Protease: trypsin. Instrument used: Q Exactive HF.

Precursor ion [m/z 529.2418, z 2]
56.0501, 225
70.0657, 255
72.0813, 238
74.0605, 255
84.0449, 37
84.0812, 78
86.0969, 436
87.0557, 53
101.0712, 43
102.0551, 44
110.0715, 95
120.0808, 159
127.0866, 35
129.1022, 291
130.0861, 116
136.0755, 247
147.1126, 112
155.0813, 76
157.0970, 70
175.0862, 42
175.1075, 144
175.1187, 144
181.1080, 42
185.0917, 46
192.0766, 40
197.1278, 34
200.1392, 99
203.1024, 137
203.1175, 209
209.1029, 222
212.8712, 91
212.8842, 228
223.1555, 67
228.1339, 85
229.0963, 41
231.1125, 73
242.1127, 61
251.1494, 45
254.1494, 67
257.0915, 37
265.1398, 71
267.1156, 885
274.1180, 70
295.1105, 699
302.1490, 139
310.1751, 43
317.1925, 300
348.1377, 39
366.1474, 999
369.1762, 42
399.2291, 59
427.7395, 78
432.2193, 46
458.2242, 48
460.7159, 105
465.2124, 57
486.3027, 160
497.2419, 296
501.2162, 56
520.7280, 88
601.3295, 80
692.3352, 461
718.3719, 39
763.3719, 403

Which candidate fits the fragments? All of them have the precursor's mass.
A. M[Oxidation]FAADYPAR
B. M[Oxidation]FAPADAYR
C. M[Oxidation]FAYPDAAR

C, i.e. M[Oxidation]FAYPDAAR. Compare the matched b and y ions: 5 for A, 5 for B and 8 for C.

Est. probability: 0.99
Peaks accounted for: 175.1187 = y1, 317.1925 = y3, 432.2193 = y4, 265.1398 = y5^2, 692.3352 = y6, 763.3719 = y7, 295.1105 = b2, 366.1474 = b3, 231.1125 = b2-64, 302.1490 = b3-64, 348.1377 = b3-18, 465.2124 = b4-64, 267.1156 = a2, 497.2419 = p-64^2, 520.7280 = p-17^2, 70.0657 = Imm-P, 120.0808 = Imm-F, 136.0755 = Imm-Y